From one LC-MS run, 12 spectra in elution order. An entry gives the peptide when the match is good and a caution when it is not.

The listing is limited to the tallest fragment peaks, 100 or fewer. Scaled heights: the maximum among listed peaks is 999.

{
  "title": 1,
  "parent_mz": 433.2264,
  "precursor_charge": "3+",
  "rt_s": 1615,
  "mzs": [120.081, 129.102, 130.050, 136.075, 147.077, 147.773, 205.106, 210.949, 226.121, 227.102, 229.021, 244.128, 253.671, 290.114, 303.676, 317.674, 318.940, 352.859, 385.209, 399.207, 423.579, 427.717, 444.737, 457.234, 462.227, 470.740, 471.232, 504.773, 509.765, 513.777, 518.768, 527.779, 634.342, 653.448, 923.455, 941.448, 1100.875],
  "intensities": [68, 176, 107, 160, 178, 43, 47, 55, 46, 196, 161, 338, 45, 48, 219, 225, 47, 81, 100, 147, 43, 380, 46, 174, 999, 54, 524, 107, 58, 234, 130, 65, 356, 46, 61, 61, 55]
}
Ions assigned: {"147.08": "y1 +Q", "244.13": "y2 +P", "634.34": "b6", "317.67": "b6^2", "399.21": "b7^2 +Y", "427.72": "b8^2 +G", "941.45": "b9 +S", "471.23": "b9^2", "527.78": "b10^2 +L", "130.05": "y1-NH3", "227.10": "y2-NH3", "923.46": "b9-H2O", "462.23": "b9-H2O^2", "518.77": "b10-H2O^2", "136.08": "immonium Y"}
Possible identities: {"PARTAHYGSLPQ": "99%"}

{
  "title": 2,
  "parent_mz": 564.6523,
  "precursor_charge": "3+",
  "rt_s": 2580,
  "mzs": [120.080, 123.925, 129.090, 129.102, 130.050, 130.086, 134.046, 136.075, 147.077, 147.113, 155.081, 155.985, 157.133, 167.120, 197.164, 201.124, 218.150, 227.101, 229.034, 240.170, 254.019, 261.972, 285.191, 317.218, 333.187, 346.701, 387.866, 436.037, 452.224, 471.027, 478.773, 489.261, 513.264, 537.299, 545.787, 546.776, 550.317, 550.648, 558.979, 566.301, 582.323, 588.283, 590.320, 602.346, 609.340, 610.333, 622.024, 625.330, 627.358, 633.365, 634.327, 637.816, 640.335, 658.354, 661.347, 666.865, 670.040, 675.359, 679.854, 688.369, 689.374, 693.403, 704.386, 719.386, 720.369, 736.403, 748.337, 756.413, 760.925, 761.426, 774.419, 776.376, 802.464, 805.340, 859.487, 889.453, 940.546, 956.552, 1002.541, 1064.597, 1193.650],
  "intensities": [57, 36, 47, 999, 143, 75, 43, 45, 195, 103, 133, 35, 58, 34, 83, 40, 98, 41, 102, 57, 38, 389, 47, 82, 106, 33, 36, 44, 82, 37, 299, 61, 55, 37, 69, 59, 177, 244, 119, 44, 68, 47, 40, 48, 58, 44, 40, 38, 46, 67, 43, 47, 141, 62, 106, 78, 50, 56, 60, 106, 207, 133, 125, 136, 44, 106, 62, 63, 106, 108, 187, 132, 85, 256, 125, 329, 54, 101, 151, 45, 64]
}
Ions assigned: {"147.11": "y1 +K", "218.15": "y2 +A", "317.22": "y3 +V", "489.26": "y5 +GD", "602.35": "y6 +I", "689.37": "y7 +S", "802.46": "y8 +L", "859.49": "y9 +G", "478.77": "y10^2 +P", "640.34": "y13^2 +GEH", "704.39": "y14^2 +K", "760.93": "y15^2 +I", "285.19": "b2 +[Carbamyl]-KI", "736.40": "b6", "688.37": "b13^2", "129.10": "y1-H2O", "130.09": "y1-NH3", "201.12": "y2-NH3", "582.32": "b5-NH3", "719.39": "b6-NH3", "679.85": "b13-NH3^2", "558.98": "prec-NH3^3", "452.22": "int(KGEH)", "761.43": "y15^2+i"}
Possible identities: {"[Carbamyl]-KIKGEHPGLSIGDVAK": "65%", "K[Carbamyl]IKGEHPGLSIGDVAK": "25%"}
These differ only in where the modification sits.

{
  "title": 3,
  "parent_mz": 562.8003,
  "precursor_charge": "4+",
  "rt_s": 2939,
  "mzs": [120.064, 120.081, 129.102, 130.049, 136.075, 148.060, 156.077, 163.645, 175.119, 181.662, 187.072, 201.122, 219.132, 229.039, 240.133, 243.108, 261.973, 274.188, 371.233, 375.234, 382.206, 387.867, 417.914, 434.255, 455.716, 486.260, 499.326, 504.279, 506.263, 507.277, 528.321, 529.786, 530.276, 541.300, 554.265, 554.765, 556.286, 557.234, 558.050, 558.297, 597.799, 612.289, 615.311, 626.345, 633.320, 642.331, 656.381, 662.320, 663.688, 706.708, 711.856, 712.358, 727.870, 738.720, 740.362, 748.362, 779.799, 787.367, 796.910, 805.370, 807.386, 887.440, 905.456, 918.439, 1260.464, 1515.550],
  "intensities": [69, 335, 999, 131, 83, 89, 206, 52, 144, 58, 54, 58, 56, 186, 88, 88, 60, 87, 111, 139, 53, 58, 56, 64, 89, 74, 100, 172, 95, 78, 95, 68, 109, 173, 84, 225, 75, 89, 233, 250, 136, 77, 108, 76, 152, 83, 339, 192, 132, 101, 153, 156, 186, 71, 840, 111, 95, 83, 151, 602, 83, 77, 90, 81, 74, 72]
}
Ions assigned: {"175.12": "y1 +R", "274.19": "y2 +V", "375.23": "y3 +T", "504.28": "y4 +E", "633.32": "y5 +E", "805.37": "y7 +GD", "663.69": "y17^3", "706.71": "y18^3 +E", "530.28": "y18^4", "371.23": "b3 +KEL", "499.33": "b4 +K", "486.26": "y4-H2O", "615.31": "y5-H2O", "787.37": "y7-H2O", "240.13": "b2-H2O", "558.05": "prec-NH3^4", "120.08": "immonium F", "558.30": "prec-NH3^4+i"}
Possible identities: {"KELKPTKPMQFLGDEETVR via the M+2 peak": "85%", "KELKPTKPMQ[Deamidated]FLGDEETVR via the M+1 peak": "10%"}
Either deamidation, or the instrument picked a heavier isotope.

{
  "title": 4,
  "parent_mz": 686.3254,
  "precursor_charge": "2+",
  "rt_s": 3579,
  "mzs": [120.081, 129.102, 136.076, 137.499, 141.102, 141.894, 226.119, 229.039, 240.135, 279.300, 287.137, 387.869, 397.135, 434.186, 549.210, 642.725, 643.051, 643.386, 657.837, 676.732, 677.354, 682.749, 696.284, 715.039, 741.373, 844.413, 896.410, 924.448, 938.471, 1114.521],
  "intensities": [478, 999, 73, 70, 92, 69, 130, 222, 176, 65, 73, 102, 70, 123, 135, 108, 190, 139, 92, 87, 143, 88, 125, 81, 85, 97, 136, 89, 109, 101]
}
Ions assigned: {"434.19": "y4", "549.21": "y5 +D", "696.28": "y6 +F", "896.41": "y8 +SL", "1114.52": "y10 +AF", "938.47": "b8", "240.14": "b2-H2O", "120.08": "immonium F"}
Possible identities: {"KEAFSLFDKDGD": "90%"}

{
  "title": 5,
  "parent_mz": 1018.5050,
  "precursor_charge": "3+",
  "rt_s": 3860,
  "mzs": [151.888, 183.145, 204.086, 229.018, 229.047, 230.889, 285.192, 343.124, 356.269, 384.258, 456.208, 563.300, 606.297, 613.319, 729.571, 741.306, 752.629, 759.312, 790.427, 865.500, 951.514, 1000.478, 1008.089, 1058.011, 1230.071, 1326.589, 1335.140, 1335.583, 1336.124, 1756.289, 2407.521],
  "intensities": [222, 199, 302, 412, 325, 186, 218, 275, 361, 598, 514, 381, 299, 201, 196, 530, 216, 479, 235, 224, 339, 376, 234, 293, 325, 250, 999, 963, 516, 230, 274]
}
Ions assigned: {"606.30": "y10^2", "1326.59": "y11 +D", "285.19": "b3 +KGV", "384.26": "b4 +V", "613.32": "b13^2"}
Possible identities: {"KGVVPLAGTDGETTTQGLDGLSERC[Carbamidomethyl]AQYK via the M+2 peak": "55%"}

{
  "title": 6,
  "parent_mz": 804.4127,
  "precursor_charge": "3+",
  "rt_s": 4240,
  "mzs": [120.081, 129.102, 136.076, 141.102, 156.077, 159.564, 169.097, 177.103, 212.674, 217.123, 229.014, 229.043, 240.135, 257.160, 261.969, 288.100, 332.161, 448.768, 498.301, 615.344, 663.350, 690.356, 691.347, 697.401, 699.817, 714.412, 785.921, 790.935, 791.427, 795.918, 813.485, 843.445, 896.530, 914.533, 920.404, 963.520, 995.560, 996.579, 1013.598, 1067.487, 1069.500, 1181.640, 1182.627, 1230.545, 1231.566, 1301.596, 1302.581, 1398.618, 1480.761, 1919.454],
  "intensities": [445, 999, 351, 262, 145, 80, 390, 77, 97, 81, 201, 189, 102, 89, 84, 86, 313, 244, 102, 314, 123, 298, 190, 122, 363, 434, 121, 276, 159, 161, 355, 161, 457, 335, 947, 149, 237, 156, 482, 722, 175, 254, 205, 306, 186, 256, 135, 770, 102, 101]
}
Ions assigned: {"690.36": "y6", "920.40": "y8 +N[Deamidated]D", "1067.49": "y9 +F", "1230.55": "y10 +Y", "1301.60": "y11 +A", "1398.62": "y12 +P", "699.82": "y12^2", "615.34": "b6", "714.41": "b7 +V", "813.49": "b8 +V", "914.53": "b9 +T", "1013.60": "b10 +V", "697.40": "b7-NH3", "896.53": "b9-H2O", "448.77": "b9-H2O^2", "996.58": "b10-NH3", "498.30": "b10-H2O^2", "141.10": "int(PA-CO)", "169.10": "int(PA)", "332.16": "int(PAY)", "120.08": "immonium F", "136.08": "immonium Y"}
Possible identities: {"KTVTNAVVTVPAYFN[Deamidated]DSQRQAT": "70%", "KTVTNAVVTVPAYFNDSQRQ[Deamidated]AT": "10%", "KTVTNAVVTVPAYFNDSQ[Deamidated]RQAT": "5%"}
These differ only in where the modification sits.

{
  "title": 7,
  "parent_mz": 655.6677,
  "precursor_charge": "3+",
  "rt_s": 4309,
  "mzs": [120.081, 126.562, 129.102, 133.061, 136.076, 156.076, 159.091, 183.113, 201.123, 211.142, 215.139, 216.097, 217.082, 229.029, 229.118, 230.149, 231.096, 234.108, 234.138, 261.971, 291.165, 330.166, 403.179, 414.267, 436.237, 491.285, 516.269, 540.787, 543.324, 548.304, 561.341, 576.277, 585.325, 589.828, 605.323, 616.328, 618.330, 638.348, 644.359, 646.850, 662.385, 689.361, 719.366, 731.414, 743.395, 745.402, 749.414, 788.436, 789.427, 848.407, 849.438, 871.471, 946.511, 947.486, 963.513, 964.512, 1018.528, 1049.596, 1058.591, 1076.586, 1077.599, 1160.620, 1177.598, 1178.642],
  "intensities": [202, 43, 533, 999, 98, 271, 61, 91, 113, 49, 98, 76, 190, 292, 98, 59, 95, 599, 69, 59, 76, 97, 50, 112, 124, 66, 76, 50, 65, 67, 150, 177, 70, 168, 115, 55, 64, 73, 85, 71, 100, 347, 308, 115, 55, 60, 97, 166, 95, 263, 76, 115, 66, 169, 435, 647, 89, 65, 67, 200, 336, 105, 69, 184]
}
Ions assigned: {"291.17": "y3 +GSK", "491.29": "y5 +SL", "548.30": "y6 +G", "605.32": "y7 +G", "719.37": "y8 +N", "848.41": "y9 +E", "947.49": "y10 +V", "576.28": "b5", "689.36": "b6 +L", "788.44": "b7 +V", "1018.53": "b9 +TE", "129.10": "y1-H2O", "120.08": "b3-H2O^2", "871.47": "b8-H2O", "436.24": "b8-H2O^2", "330.17": "int(VTE)"}
Possible identities: {"KGAD[Carbamidomethyl]FLVTEVENGGSLGSK": "60%", "K[Carbamidomethyl]GADFLVTEVENGGSLGSK": "5%", "[Carbamidomethyl]-KGADFLVTEVENGGSLGSK": "5%"}
These differ only in where the modification sits.

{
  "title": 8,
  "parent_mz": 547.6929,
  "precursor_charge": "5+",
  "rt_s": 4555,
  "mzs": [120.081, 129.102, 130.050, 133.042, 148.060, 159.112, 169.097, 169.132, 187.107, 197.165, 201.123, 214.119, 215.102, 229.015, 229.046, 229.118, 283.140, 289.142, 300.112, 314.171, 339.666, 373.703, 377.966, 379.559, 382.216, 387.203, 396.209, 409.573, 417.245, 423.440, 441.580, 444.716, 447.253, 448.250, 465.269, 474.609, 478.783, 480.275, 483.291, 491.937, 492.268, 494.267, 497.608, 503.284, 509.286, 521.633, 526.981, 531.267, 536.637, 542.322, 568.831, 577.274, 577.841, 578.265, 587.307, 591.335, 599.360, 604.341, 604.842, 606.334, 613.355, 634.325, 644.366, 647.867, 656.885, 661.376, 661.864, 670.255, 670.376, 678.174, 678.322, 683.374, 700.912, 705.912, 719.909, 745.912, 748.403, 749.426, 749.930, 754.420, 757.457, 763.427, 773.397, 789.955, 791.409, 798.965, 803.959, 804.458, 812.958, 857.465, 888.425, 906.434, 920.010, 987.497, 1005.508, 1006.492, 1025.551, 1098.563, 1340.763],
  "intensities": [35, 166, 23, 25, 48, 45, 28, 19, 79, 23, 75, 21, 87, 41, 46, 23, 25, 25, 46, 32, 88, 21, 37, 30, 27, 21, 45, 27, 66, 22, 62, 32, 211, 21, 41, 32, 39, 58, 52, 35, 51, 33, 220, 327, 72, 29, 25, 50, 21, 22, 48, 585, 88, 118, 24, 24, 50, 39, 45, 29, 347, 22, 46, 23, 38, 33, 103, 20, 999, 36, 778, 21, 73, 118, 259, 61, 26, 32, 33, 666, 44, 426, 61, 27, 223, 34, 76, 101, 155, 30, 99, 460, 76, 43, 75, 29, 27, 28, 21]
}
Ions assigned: {"148.06": "y1 +E", "417.25": "y3 +RL", "577.27": "y4 +C[Carbamidomethyl]", "289.14": "y4^2", "678.32": "y5 +T", "339.67": "y5^2", "791.41": "y6 +L", "396.21": "y6^2", "906.43": "y7 +D", "1005.51": "y8 +V", "773.40": "b22^3", "130.05": "y1-H2O", "387.20": "y6-H2O^2", "888.43": "y7-H2O", "444.72": "y7-H2O^2", "987.50": "y8-H2O", "587.31": "y10-H2O^2", "169.10": "b2-NH3", "763.43": "b15-H2O^2", "314.17": "int(VVD)", "531.27": "int(LTC[Carbamidomethyl]R)", "120.08": "immonium F", "133.04": "immonium C(cam)"}
Possible identities: {"GKLTGMAFRVPTANVSVVDLTC[Carbamidomethyl]RLE": "90%"}

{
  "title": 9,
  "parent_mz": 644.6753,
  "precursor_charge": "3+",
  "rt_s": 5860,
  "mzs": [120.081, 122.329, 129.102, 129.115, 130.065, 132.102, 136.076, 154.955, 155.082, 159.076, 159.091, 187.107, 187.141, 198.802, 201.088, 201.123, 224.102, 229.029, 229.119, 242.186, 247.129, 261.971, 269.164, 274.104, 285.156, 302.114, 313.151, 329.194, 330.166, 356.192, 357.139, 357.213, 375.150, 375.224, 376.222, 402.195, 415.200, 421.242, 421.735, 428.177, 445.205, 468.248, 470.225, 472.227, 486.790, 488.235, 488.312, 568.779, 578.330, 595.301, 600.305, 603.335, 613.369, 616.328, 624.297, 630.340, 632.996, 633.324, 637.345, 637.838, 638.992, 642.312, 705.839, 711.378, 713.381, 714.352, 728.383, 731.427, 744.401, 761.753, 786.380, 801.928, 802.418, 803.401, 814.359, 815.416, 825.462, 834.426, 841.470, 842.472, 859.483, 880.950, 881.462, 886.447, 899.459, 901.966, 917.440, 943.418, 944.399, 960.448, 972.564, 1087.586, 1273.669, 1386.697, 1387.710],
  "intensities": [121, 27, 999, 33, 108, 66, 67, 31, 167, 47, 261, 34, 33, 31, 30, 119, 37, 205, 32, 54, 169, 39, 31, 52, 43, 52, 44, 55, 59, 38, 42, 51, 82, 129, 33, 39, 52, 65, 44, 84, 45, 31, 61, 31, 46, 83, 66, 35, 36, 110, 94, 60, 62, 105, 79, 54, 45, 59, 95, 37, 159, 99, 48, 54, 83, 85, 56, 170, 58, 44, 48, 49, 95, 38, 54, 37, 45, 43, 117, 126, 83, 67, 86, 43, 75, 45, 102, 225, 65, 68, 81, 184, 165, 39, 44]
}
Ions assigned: {"132.10": "y1 +L", "247.13": "y2 +D", "375.22": "y3 +K", "488.31": "y4 +L", "603.34": "y5 +D", "731.43": "y6 +K", "859.48": "y7 +Q", "972.56": "y8 +I", "486.79": "y8^2", "1087.59": "y9 +D", "1273.67": "y10 +W", "637.35": "y10^2", "744.40": "y12^2 +TL", "801.93": "y13^2 +D", "880.95": "y15^2 +SA", "445.21": "b4", "330.17": "b6^2 +TL", "960.45": "b8 +WD", "229.12": "y2-H2O", "357.21": "y3-H2O", "841.47": "y7-H2O", "842.47": "y7-NH3", "421.24": "y7-H2O^2", "421.74": "y7-NH3^2", "313.15": "b3-NH3", "428.18": "b4-NH3", "642.31": "b6-NH3", "943.42": "b8-NH3", "714.35": "b12-NH3^2", "834.43": "b14-H2O^2", "638.99": "prec-NH3^3", "274.10": "int(SAD)", "375.15": "int(SADT)", "415.20": "int(LWD)", "159.09": "immonium W"}
Possible identities: {"[Carbamyl]-KSADTLWDIQKDLKDL": "85%"}

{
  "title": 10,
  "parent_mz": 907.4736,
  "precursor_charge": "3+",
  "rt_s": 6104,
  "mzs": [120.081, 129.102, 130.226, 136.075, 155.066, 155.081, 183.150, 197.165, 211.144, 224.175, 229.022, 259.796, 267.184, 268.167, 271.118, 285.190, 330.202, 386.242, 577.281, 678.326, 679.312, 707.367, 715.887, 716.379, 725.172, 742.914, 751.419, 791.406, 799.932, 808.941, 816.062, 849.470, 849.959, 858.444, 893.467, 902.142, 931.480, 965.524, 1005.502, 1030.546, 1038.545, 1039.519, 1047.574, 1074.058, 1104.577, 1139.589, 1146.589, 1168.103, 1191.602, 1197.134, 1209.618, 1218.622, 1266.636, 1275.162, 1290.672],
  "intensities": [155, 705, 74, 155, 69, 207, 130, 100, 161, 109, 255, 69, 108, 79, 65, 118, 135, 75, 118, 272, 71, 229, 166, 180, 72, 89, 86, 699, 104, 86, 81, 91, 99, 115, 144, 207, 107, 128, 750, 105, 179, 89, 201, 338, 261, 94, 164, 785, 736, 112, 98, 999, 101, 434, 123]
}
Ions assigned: {"577.28": "y4", "678.33": "y5 +T", "791.41": "y6 +L", "1005.50": "y8 +VD", "1104.58": "y9 +V", "1191.60": "y10 +S", "1290.67": "y11 +V", "1038.55": "y18^2", "1074.06": "y19^2 +A", "1139.59": "y20^2 +M", "1168.10": "y21^2 +G", "1218.62": "y22^2 +T", "1275.16": "y23^2 +L", "285.19": "b2 +[Carbamyl]-KL", "386.24": "b3 +T", "1047.57": "b9", "715.89": "b13^2", "808.94": "b15^2 +VS", "965.52": "b18^2 +VVD", "1209.62": "y22-H2O^2", "1266.64": "y23-NH3^2", "267.18": "b2-H2O", "268.17": "b2-NH3", "931.48": "b8-NH3", "1030.55": "b9-NH3", "707.37": "b13-NH3^2", "799.93": "b15-H2O^2", "849.47": "b16-H2O^2", "849.96": "b16-NH3^2", "120.08": "immonium F"}
Possible identities: {"[Carbamyl]-KLTGMAFRVPTANVSVVDLTC[Carbamidomethyl]RLE": "85%"}

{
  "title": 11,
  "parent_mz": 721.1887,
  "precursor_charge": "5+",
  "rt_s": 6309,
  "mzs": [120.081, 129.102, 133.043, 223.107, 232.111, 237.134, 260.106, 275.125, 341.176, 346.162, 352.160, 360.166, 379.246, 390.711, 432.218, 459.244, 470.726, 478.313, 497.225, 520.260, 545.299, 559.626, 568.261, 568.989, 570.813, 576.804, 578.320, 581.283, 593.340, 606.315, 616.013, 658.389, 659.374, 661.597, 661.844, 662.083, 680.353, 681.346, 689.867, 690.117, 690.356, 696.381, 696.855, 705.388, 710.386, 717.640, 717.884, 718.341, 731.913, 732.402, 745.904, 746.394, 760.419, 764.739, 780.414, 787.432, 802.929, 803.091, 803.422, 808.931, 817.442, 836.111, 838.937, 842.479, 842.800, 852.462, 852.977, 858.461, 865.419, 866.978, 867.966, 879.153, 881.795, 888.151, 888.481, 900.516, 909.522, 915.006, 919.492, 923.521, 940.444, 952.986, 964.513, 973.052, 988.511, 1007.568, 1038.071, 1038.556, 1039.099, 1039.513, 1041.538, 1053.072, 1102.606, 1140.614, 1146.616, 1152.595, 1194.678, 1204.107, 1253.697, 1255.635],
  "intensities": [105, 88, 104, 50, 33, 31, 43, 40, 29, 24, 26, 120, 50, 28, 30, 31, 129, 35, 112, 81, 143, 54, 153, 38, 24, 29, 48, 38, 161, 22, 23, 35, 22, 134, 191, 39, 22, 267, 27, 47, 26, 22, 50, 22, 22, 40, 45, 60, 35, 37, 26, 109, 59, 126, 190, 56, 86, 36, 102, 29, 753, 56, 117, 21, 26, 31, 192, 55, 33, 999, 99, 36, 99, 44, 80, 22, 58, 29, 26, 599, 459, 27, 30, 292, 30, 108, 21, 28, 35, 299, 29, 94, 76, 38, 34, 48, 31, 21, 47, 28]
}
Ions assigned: {"432.22": "y3 +RQE", "545.30": "y4 +L", "658.39": "y5 +I", "787.43": "y6 +E", "900.52": "y7 +L", "710.39": "b13^2", "745.90": "b14^2 +A", "838.94": "b16^2 +AD", "559.63": "b16^3", "952.99": "b18^2 +VE", "988.51": "b19^2 +A", "1152.60": "b22^2 +VQT", "133.04": "immonium C(cam)"}
Possible identities: {"LPRGSRAHITLGC[Carbamidomethyl]AADVEAVQTGLDLLEILRQE": "90%"}

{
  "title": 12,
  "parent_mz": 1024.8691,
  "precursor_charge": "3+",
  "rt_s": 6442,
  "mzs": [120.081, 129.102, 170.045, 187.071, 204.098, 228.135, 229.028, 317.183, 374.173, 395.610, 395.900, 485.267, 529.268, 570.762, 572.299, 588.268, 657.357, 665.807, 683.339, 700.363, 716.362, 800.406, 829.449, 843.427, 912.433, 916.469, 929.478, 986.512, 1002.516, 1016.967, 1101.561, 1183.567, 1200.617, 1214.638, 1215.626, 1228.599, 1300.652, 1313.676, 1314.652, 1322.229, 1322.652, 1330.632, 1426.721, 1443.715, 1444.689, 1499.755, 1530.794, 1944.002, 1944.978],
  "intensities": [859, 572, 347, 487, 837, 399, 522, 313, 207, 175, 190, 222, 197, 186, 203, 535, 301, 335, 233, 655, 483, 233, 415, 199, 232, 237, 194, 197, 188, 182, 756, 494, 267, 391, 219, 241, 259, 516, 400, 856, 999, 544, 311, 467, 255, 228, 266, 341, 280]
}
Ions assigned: {"204.10": "y2 +NA", "317.18": "y3 +I", "1530.79": "y15", "485.27": "b4", "572.30": "b5 +S", "700.36": "b6 +Q", "912.43": "b8 +PD", "1183.57": "b11 +VDG", "1330.63": "b12 +F", "665.81": "b12^2", "1443.72": "b13 +L", "800.41": "b15^2 +VG", "187.07": "y2-NH3", "683.34": "b6-NH3", "1313.68": "b25-NH3^2", "1426.72": "b27-NH3^2", "374.17": "int(PEF)", "588.27": "int(PEFVD)", "120.08": "immonium F"}
Possible identities: {"[Carbamyl]-KELASQPDVDGFLVGGASLKPEFVDIINA": "30%"}

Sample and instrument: Taxonomy: Homo sapiens. The proteins underwent Lys-N digestion. Precursors were fragmented using HCD; instrument: Orbitrap Eclipse.